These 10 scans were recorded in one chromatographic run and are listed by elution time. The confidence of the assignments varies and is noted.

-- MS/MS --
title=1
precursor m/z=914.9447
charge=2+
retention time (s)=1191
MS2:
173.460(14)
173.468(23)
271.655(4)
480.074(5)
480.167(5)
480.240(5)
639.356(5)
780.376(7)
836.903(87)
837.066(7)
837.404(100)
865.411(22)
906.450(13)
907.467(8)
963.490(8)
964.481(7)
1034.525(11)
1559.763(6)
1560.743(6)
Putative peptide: VGP[Oxidation]P[Oxidation]GPSGNAGPP[Oxidation]GPP[Oxidation]GPAGK
How sure: less likely
Close rivals: none close
Measured neutral mass: 1827.875 Da
Fragment annotation: 639.356 is y7, 780.376 is y18^2, 836.903 is y19^2, 837.404 is y19^2 13C, 865.411 is y20^2, 963.490 is y11, 1034.525 is y12, 1559.763 is y18

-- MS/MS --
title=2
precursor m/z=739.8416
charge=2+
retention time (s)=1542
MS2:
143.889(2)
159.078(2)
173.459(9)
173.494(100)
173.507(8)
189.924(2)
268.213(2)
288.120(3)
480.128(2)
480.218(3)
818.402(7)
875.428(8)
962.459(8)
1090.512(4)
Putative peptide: TGETGASGPP[Oxidation]GFAGEK
How sure: less likely
Close rivals: none close
Measured neutral mass: 1477.669 Da
Fragment annotation: 159.078 is b2, 288.120 is b3, 818.402 is y8, 875.428 is y9, 962.459 is y10, 1090.512 is y12

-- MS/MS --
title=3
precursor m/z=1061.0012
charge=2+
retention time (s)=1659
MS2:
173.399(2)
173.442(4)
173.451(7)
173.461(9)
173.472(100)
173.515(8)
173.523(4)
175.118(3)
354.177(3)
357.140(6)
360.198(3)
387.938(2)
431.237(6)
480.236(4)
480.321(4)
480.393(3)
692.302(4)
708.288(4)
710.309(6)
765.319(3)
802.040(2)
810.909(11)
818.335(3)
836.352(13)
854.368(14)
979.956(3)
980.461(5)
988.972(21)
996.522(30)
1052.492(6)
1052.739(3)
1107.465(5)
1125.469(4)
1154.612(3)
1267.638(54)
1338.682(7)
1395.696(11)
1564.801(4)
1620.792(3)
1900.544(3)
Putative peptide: GSP[Oxidation]GADGPAGAP[Oxidation]GTP[Oxidation]GPQGIAGQR
How sure: less likely
Close rivals: none close
Measured neutral mass: 2119.988 Da
Fragment annotation: 175.118 is y1, 357.140 is P[Oxidation]GAD internal, 360.198 is y3, 431.237 is y4, 708.288 is b9-H2O, 765.319 is b10-H2O, 810.909 is y18^2, 836.352 is b11-H2O, 854.368 is b11, 979.956 is y22-H2O^2, 980.461 is y22-NH3^2, 988.972 is y22^2, 996.522 is y10, 1052.492 is precursor-NH3^2, 1107.465 is b14-H2O, 1125.469 is b14, 1267.638 is y13, 1338.682 is y14, 1395.696 is y15, 1620.792 is y18

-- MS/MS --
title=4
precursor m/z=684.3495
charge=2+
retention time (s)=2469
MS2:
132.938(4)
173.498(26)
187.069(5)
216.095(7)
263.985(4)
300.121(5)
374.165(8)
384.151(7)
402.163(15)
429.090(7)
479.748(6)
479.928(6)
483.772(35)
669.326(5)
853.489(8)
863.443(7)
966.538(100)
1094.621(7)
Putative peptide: GESGAP[Oxidation]GLP[Oxidation]GIAGPR
How sure: less likely
Close rivals: none close
Measured neutral mass: 1366.684 Da
Fragment annotation: 187.069 is b2, 374.165 is a5, 384.151 is b5-H2O, 402.163 is b5, 483.772 is y10^2, 853.489 is y9, 966.538 is y10

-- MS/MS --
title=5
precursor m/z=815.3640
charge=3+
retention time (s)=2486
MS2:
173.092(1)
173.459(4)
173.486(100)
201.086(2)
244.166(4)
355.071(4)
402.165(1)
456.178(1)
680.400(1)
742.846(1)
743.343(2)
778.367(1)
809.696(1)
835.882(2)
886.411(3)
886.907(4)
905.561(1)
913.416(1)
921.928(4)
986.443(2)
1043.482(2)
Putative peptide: AETGNEATDATDDSC[Carboxymethyl]PKPPEIPK
How sure: almost certain
Close rivals: none close
Formula: C100H158N26O43S
Explained intensity: 25%
Bonds covered: 11 of 22
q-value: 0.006
Measured neutral mass: 2443.070 Da
Fragment annotation: 173.092 is a2, 201.086 is b2, 244.166 is y2, 402.165 is ETGN internal, 456.178 is b5-NH3, 680.400 is y6, 742.846 is y13^2, 743.343 is y13^2 13C, 778.367 is y14^2, 809.696 is precursor-NH3^3, 835.882 is y15^2, 886.411 is y16^2, 886.907 is y16^2 13C, 905.561 is y8, 913.416 is y17-NH3^2, 921.928 is y17^2, 986.443 is y18^2, 1043.482 is y19^2

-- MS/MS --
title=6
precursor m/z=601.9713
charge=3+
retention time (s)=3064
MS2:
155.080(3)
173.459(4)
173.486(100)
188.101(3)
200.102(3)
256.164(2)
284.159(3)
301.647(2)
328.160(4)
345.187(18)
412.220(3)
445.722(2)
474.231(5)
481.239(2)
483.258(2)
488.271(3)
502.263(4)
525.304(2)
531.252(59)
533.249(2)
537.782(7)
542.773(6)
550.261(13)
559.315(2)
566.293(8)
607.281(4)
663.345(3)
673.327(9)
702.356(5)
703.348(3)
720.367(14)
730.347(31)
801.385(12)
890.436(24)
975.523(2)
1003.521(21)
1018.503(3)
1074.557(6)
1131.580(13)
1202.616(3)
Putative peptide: GPP[Oxidation]GPQGLP[Oxidation]GLAGAAGEP[Oxidation]GR
How sure: more likely than not
Close rivals: none close
Measured neutral mass: 1802.892 Da
Fragment annotation: 155.080 is b2, 200.102 is AGA internal, 284.159 is GLP[Oxidation] internal, 301.647 is y6^2, 328.160 is y3-NH3, 345.187 is y3, 412.220 is QGLP[Oxidation] internal, 474.231 is y4, 483.258 is P[Oxidation]GLAGA internal, 531.252 is y5, 542.773 is y12^2, 550.261 is b6, 566.293 is P[Oxidation]GPQGL internal, 607.281 is b7, 673.327 is y7, 702.356 is b8-H2O, 720.367 is b8, 730.347 is y8, 801.385 is y9, 890.436 is b10, 975.523 is a11, 1003.521 is b11, 1074.557 is b12, 1131.580 is b13, 1202.616 is b14

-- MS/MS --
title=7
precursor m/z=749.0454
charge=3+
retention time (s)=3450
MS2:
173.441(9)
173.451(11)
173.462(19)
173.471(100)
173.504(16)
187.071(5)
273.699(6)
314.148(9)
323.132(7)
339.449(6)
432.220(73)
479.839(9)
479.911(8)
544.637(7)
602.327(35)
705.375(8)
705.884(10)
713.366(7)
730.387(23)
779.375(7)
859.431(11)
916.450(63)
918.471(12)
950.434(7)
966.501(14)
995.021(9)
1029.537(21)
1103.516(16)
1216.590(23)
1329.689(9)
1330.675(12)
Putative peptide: GAQGPP[Oxidation]GPTGPP[Oxidation]GLIGEQGIP[Oxidation]GSR
How sure: less likely
Close rivals: none close
Measured neutral mass: 2244.114 Da
Fragment annotation: 187.071 is GE internal, 314.148 is b4, 432.220 is y4, 602.327 is y6, 705.375 is y14^2, 713.366 is y7-NH3, 730.387 is y7, 779.375 is b9, 859.431 is y8, 916.450 is y9, 966.501 is y20^2, 995.021 is y21^2, 1029.537 is y10, 1103.516 is b13, 1216.590 is b14, 1329.689 is b15

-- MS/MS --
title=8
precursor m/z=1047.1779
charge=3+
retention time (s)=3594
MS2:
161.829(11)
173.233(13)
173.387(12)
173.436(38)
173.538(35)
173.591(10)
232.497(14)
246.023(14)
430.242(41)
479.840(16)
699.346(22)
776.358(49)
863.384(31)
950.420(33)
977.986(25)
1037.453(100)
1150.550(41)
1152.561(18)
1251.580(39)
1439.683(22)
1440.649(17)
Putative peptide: LTGFATGGNVTHSATITASTTISSSGSSN[Deamidated]GPTR
How sure: highly likely
Close rivals: none close
Formula: C129H211N39O52
Explained intensity: 66%
Bonds covered: 8 of 32
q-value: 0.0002
Measured neutral mass: 3138.512 Da
Fragment annotation: 430.242 is y4, 699.346 is b15-H2O^2, 776.358 is y8, 863.384 is y9, 950.420 is y10, 1037.453 is y11, 1150.550 is y12, 1152.561 is y24-NH3^2, 1251.580 is y13, 1439.683 is y15

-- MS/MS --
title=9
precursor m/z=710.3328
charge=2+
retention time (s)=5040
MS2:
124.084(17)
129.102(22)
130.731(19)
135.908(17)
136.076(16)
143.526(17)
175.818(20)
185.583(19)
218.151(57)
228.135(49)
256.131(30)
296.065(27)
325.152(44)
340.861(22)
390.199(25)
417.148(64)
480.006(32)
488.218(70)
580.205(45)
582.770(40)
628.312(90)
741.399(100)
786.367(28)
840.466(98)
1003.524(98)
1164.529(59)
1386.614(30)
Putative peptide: [Formyl]-NIC[Carboxymethyl]YVITHGDAK
How sure: highly likely
Close rivals: none close
Formula: C61H94N16O21S
Explained intensity: 69%
Bonds covered: 7 of 11
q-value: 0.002
Measured neutral mass: 1418.651 Da
Fragment annotation: 129.102 is y1-H2O, 136.076 is imm(Y), 218.151 is y2, 228.135 is a2, 256.131 is b2, 390.199 is y4, 417.148 is b3, 580.205 is b4, 582.770 is y10^2, 628.312 is y6, 741.399 is y7, 840.466 is y8, 1003.524 is y9, 1164.529 is y10

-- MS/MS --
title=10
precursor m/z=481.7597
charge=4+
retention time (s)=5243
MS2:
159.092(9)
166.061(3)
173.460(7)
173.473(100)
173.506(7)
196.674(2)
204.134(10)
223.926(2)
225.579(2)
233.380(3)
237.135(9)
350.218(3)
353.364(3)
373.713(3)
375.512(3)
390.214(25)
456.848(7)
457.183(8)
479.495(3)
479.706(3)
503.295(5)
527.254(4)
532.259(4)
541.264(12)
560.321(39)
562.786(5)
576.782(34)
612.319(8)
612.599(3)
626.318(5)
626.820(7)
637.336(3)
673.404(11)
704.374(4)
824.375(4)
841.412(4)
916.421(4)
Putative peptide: VHLSAEEK[Carboxymethyl]EAVLGLWGK
How sure: more likely than not
Close rivals: none close
Measured neutral mass: 1923.010 Da
Fragment annotation: 159.092 is imm(W), 204.134 is y2, 237.135 is b2, 350.218 is b3, 390.214 is y3, 503.295 is y4, 532.259 is b9-H2O^2, 541.264 is b9^2, 560.321 is y5, 576.782 is b10^2, 626.318 is b11^2, 626.820 is b11^2 13C, 637.336 is b6, 673.404 is y6

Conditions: Species: Sus scrofa. The sample: material: vocal fold; treatment: native (not decellularized). The protease here was trypsin. Data were collected on Orbitrap Fusion.